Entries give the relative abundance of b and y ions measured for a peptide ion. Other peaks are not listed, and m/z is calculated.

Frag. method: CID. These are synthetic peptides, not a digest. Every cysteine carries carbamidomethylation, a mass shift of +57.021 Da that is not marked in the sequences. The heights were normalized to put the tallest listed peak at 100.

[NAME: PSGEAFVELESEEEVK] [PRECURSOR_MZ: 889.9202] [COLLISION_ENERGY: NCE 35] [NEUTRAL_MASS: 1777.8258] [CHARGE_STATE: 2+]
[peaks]
371.1561(21.0) = b4;375.2238(7.0) = y3;442.1932(14.0) = b5;481.7375(2.0) = y8 2+;504.2664(18.0) = y4;546.2588(2.0) = y9 2+;589.2617(34.0) = b6;633.3090(12.0) = y5;669.3272(1.0) = y11 2+;688.3301(36.0) = b7;
704.8458(2.0) = y12 2+;720.3410(57.0) = y6;797.8777(8.0) = y14 2+;817.3727(35.0) = b8;841.3938(10.0) = y15 2+;849.3836(52.0) = y7;930.4567(16.0) = b9;962.4677(56.0) = y8;1059.4993(29.0) = b10;1091.5103(100.0) = y9;
1146.5314(4.0) = b11;1190.5787(74.0) = y10;1275.5740(8.0) = b12;1337.6471(56.0) = y11;1404.6166(6.0) = b13;1408.6842(25.0) = y12;1533.6592(8.0) = b14;1537.7268(4.0) = y13;1594.7483(3.0) = y14;1632.7275(8.0) = b15;
1681.7803(3.0) = y15

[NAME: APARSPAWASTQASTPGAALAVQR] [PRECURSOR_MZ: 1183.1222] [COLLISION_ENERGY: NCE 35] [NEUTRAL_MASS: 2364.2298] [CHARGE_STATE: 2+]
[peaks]
396.2354(11.4) = b4;402.2459(2.3) = y3;473.2831(4.5) = y4;483.2674(11.4) = b5;580.3202(9.1) = b6;586.3671(6.8) = y5;612.8096(4.5) = b12 2+;648.3282(2.3) = b13 2+;651.3573(9.1) = b7;657.4042(11.4) = y6;
728.4413(6.8) = y7;742.3680(4.5) = b15 2+;785.4628(11.4) = y8;790.8944(2.3) = b16 2+;819.4052(2.3) = b17 2+;837.4366(22.7) = b8;854.9237(6.8) = b18 2+;882.5156(100.0) = y9;890.4423(9.1) = b19 2+;893.4658(2.3) = y18 2+;
908.4737(29.5) = b9;946.9843(6.8) = b20 2+;983.5632(22.7) = y10;985.5081(2.3) = y20 2+;995.5057(9.1) = b10;1063.5587(56.8) = y21 2+;1070.5953(36.4) = y11;1096.5535(11.4) = b11;1099.0773(72.7) = y22 2+;1141.6324(47.7) = y12;
1147.6036(9.1) = y23 2+;1224.6119(15.9) = b12;1269.6909(15.9) = y13;1295.6492(20.5) = b13;1370.7386(22.7) = y14;1382.6812(13.6) = b14;1457.7706(47.7) = y15;1483.7288(36.4) = b15;1528.8077(40.9) = y16;1580.7816(2.3) = b16;
1637.8031(4.5) = b17;1708.8402(9.1) = b18;1714.8871(18.2) = y17;1779.8773(9.1) = b19;1785.9242(4.5) = y18;1882.9769(31.8) = y19;1892.9613(6.8) = b20;1963.9984(6.8) = b21;1970.0090(22.7) = y20

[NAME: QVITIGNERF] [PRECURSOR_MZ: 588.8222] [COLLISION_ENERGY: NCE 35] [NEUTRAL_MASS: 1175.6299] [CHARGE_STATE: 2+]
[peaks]
228.1343(6.8) = b2;322.1874(4.5) = y2;341.2183(6.8) = b3;418.7167(9.1) = y7 2+;442.2660(4.5) = b4;451.2299(4.5) = y3;475.2587(6.8) = y8 2+;506.2827(13.6) = b9 2+;555.3501(6.8) = b5;565.2729(6.8) = y4;
622.2944(100.0) = y5;735.3784(22.7) = y6;836.4261(36.4) = y7;949.5101(27.3) = y8

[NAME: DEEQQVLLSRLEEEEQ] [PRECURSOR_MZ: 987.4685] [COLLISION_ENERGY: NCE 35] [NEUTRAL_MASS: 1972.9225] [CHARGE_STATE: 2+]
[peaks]
374.1194(2.0) = b3;405.1616(5.0) = y3;502.1780(2.0) = b4;534.2042(11.0) = y4;599.8068(2.0) = b10 2+;630.2366(6.0) = b5;663.2468(8.0) = y5;720.8701(2.0) = b12 2+;729.3050(14.0) = b6;776.3309(14.0) = y6;
785.3914(8.0) = b13 2+;800.9125(5.0) = y13 2+;842.3890(17.0) = b7;849.9127(30.0) = b14 2+;865.4338(5.0) = y14 2+;914.4340(100.0) = b15 2+;929.9551(5.0) = y15 2+;932.4319(18.0) = y7;955.4731(24.0) = b8;1019.4640(35.0) = y8;
1042.5051(10.0) = b9;1132.5481(25.0) = y9;1198.6062(24.0) = b10;1245.6321(24.0) = y10;1311.6903(26.0) = b11;1344.7006(6.0) = y11;1440.7329(43.0) = b12;1472.7592(3.0) = y12;1569.7755(30.0) = b13;1698.8181(22.0) = b14;
1827.8607(9.0) = b15

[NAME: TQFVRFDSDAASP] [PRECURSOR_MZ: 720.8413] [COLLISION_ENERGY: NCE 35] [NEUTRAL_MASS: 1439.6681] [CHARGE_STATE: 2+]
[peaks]
584.2751(2.0) = b10 2+;606.2882(5.0) = y11 2+;619.7936(16.0) = b11 2+;632.3515(2.0) = b5;662.2628(3.0) = y7;663.3097(100.0) = b12 2+;894.4468(2.0) = b7;981.4789(1.0) = b8;1096.5059(4.0) = b9;1167.5430(3.0) = b10;
1211.5691(3.0) = y11;1238.5801(21.0) = b11;1325.6121(15.0) = b12

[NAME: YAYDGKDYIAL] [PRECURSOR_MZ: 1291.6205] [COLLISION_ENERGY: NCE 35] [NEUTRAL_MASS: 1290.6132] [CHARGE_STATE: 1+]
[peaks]
513.1980(3.0) = b4;570.2195(1.0) = b5;698.3144(11.0) = b6;779.4298(12.0) = y7;813.3414(13.0) = b7;894.4567(3.0) = y8;976.4047(25.0) = b8;1057.5200(7.0) = y9;1089.4888(100.0) = b9;1160.5259(57.0) = b10

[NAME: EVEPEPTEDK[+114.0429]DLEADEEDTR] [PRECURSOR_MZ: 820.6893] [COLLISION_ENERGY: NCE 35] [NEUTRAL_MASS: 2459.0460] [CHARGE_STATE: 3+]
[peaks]
276.1666(4.0) = y2;358.1609(5.0) = b3;391.1936(2.0) = y3;520.2361(5.0) = y4;539.2384(2.0) = y9 2+;584.2562(1.0) = b5;634.7857(5.0) = b10 2+;649.2787(6.0) = y5;717.8208(2.0) = y11 2+;748.8412(1.0) = b12 2+;
764.3057(17.0) = y6;775.3343(6.0) = y12 2+;835.3428(18.0) = y7;839.8555(4.0) = y13 2+;890.3794(1.0) = y14 2+;911.3993(2.0) = b8;938.9058(29.0) = y15 2+;964.3854(11.0) = y8;1026.4263(1.0) = b9;1051.9535(100.0) = y17 2+;
1077.4695(1.0) = y9;1092.9506(3.0) = b18 2+;1116.4747(4.0) = y18 2+;1192.4965(1.0) = y10;1268.5641(1.0) = b10

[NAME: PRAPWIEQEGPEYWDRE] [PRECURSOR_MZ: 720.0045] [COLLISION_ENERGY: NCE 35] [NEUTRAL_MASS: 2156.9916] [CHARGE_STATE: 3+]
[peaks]
254.1611(4.0) = b2;304.1616(8.0) = y2;304.6688(3.0) = b5 2+;325.1983(5.0) = b3;361.2108(5.0) = b6 2+;384.6692(4.0) = y5 2+;419.1885(16.0) = y3;422.2510(3.0) = b4;425.7321(6.0) = b7 2+;449.1905(2.0) = y6 2+;
489.7614(14.0) = b8 2+;497.7169(40.0) = y7 2+;526.2276(33.0) = y8 2+;554.2827(44.0) = b9 2+;582.7935(23.0) = b10 2+;590.7489(20.0) = y9 2+;605.2678(45.0) = y4;608.3303(28.0) = b5;631.3198(10.0) = b11 2+;654.7782(17.0) = y10 2+;
695.8411(26.0) = b12 2+;721.4144(3.0) = b6;768.3311(42.0) = y5;775.8416(13.0) = y12 2+;777.3728(17.0) = b13 2+;850.4570(56.0) = b7;868.8812(14.0) = y13 2+;870.4125(12.0) = b14 2+;897.3737(12.0) = y6;917.4076(11.0) = y14 2+;
927.9259(12.0) = b15 2+;952.9261(8.0) = y15 2+;978.5156(18.0) = b8;994.4265(46.0) = y7;1005.9765(100.0) = b16 2+;1030.9767(9.0) = y16 2+;1051.4480(48.0) = y8;1107.5582(22.0) = b9;1164.5796(19.0) = b10;1180.4906(15.0) = y9;
1308.5491(4.0) = y10;1437.5917(1.0) = y11

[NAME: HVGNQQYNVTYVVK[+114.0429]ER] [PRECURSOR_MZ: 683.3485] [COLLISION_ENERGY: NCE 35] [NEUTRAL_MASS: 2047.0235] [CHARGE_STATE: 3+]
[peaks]
237.1346(8.0) = b2;268.6324(3.0) = b5 2+;294.1561(2.0) = b3;304.1616(9.0) = y2;323.1876(6.0) = y4 2+;332.6617(4.0) = b6 2+;372.7218(7.0) = y5 2+;408.1990(2.0) = b4;414.1934(5.0) = b7 2+;454.2534(14.0) = y6 2+;
471.2148(11.0) = b8 2+;504.7773(14.0) = y7 2+;520.7490(42.0) = b9 2+;536.2576(8.0) = b5;546.2994(49.0) = y3;554.3115(13.0) = y8 2+;571.2729(31.0) = b10 2+;611.3329(6.0) = y9 2+;645.3679(100.0) = y4;652.8046(19.0) = b11 2+;
664.3162(25.0) = b6;702.3387(18.0) = b12 2+;744.4363(64.0) = y5;751.8730(15.0) = b13 2+;756.8939(3.0) = y11 2+;820.9232(2.0) = y12 2+;827.3795(10.0) = b7;872.9419(8.0) = b14 2+;877.9446(2.0) = y13 2+;906.4554(10.0) = y14 2+;
907.4996(57.0) = y6;937.4632(5.0) = b15 2+;941.4224(15.0) = b8;955.9896(3.0) = y15 2+;1008.5472(43.0) = y7;1040.4908(17.0) = b9;1107.6157(4.0) = y8;1141.5385(10.0) = b10;1221.6586(4.0) = y9;1304.6018(7.0) = b11;
1403.6703(4.0) = b12;1502.7386(2.0) = b13

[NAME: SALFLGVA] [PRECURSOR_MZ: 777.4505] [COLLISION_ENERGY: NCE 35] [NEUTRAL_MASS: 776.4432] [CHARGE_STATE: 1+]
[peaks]
359.2289(2.0) = y4;419.2289(3.0) = b4;506.2973(3.0) = y5;532.3130(12.0) = b5;589.3344(12.0) = b6;619.3813(2.0) = y6;688.4028(100.0) = b7

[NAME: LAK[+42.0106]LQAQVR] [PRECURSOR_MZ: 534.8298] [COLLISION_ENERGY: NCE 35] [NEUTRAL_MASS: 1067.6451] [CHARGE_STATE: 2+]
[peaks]
175.1190(7.0) = y1;185.1284(4.0) = b2;274.1874(22.0) = y2;355.2340(93.0) = b3;402.2459(21.0) = y3;442.7693(97.0) = y7 2+;468.3181(31.0) = b4;473.2831(55.0) = y4;478.2878(18.0) = y8 2+;596.3766(20.0) = b5;
601.3416(82.0) = y5;667.4138(12.0) = b6;714.4257(100.0) = y6;795.4723(12.0) = b7;884.5312(16.0) = y7;894.5407(13.0) = b8;955.5684(2.0) = y8

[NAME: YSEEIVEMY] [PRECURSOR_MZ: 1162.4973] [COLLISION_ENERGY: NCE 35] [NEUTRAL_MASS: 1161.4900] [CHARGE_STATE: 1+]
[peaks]
509.1878(6.0) = b4;541.2327(2.0) = y4;622.2719(16.0) = b5;654.3167(2.0) = y5;721.3403(28.0) = b6;783.3593(2.0) = y6;850.3829(46.0) = b7;981.4234(100.0) = b8